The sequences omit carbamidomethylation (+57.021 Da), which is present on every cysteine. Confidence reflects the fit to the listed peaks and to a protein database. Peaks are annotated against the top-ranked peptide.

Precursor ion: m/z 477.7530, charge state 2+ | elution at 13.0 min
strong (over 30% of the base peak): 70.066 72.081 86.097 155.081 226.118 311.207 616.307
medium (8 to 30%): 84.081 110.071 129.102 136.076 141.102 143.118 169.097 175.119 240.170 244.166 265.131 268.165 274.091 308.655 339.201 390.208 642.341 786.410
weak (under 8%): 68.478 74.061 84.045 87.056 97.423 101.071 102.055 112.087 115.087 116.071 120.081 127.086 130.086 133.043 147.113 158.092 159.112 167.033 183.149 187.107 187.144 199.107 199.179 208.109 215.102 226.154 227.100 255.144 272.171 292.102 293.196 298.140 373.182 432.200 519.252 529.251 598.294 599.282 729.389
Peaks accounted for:
175.119: y1 +R
390.208: y4 +AGS
519.252: y5 +E
616.307: y6 +P
308.655: y6++
729.389: y7 +I
786.410: y8 +G
169.097: b2 +AP
226.118: b3 +G
339.201: b4 +I
158.092: y1-NH3
373.182: y4-NH3
598.294: y6-H2O
599.282: y6-NH3
208.109: b3-H2O
141.102: a2
311.207: a4
127.086: internal-PG-CO
155.081: internal-PG
199.107: internal-PE-CO
227.100: internal-PE
268.165: internal-PGI
298.140: internal-PEA
70.066: imm. P
84.045: imm. E-H2O
86.097: imm. L/I
102.055: imm. E
112.087: imm. R-NH3
Sequences that fit:
- APGIPEAGSR - near certain
Modifications: none; Calculated mass: 953.4930 Da; Share of listed intensity explained: 65%; Cleavages seen: 6 of 9; Protein match: Protein shisa-6 (SHISA6, Q6ZSJ9); Precursor neutral mass: 953.491 Da; Residues the ladder does not order: A1-P2, A7-S9

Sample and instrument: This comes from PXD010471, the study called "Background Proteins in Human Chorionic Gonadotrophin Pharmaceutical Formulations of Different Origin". Organism of origin: Homo sapiens. Protease: trypsin. Acquired on Q Exactive with HCD.